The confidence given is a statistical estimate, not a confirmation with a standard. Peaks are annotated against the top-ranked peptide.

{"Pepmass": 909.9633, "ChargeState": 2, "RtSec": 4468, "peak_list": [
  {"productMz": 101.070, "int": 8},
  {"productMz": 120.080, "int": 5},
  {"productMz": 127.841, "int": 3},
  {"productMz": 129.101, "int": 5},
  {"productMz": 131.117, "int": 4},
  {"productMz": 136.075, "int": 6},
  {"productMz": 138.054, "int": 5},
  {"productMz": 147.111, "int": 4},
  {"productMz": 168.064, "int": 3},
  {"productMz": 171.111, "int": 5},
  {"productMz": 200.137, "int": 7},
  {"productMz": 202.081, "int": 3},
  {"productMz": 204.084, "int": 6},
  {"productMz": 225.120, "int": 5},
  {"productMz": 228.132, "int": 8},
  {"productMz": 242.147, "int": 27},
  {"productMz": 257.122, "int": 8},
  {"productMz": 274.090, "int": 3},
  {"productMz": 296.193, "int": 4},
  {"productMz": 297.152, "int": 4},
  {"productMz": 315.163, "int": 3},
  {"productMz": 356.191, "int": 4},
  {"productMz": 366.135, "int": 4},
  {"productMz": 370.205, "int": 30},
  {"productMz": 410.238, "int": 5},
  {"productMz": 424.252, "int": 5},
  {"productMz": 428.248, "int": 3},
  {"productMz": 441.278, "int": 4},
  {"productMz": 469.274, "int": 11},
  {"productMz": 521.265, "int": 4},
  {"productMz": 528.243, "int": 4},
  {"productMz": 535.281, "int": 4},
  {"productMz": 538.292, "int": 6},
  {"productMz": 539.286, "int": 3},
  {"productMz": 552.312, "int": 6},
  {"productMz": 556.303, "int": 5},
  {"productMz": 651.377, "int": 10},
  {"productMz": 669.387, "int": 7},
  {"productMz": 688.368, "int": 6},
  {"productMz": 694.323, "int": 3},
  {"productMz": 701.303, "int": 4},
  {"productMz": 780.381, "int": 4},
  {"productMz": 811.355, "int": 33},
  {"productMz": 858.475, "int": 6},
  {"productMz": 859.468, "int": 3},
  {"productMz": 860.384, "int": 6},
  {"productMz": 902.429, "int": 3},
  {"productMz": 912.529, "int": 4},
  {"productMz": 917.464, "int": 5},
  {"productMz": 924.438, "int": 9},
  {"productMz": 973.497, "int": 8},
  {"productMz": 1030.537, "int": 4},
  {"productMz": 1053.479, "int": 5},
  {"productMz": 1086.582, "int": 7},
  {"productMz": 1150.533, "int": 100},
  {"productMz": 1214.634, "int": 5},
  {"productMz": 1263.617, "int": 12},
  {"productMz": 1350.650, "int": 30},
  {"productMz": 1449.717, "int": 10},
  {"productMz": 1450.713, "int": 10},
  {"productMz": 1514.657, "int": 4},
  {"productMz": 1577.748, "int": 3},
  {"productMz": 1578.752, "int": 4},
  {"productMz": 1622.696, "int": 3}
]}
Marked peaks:
147.111,y1 +K
528.243,y4 +YSM
811.355,y7 +PGE
924.438,y8 +L
1053.479,y9 +E
1150.533,y10 +P
1263.617,y11 +L
1350.650,y12 +S
1449.717,y13 +V
242.147,b2 +LQ
370.205,b3 +Q
469.274,b4 +V
556.303,b5 +S
669.387,b6 +L
129.101,y1-H2O
780.381,y14-H2O++
225.120,b2-NH3
538.292,b5-H2O
651.377,b6-H2O
441.278,a4
200.137,internal-QV-CO
228.132,internal-QV
257.122,internal-QQ
297.152,internal-QVS-H2O
315.163,internal-QVS
356.191,internal-QQV
428.248,internal-QVSL
101.070,imm Q
136.075,imm Y
1450.713,y13 iso1
Hits:
  LQQVSLPELPGEYSMK, near certain
Mods: none | Formula: C81H131N19O26S | Calculated monoisotopic mass: 1817.9233 Da | Explained intensity: 72% | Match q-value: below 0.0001 | Precursor neutral mass: 1817.912 Da | Peptide ends: one end was not made by the enzyme

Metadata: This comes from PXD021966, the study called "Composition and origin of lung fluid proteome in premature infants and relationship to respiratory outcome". The specimen is from Homo sapiens. Global proteomics of tracheal aspirate and plasma from intubated extremely premature infants with lung injury, to find the composition and origin of lung fluid proteins and candidate biomarkers of later respiratory outcome. This deposit contains tracheal aspirate and plasma runs from different infants. Conditions of this sample: material: tracheal aspirate; clinical group: intubated premature infant with lung injury. Digestion: trypsin. Fragment spectra were generated by HCD and measured on Q Exactive.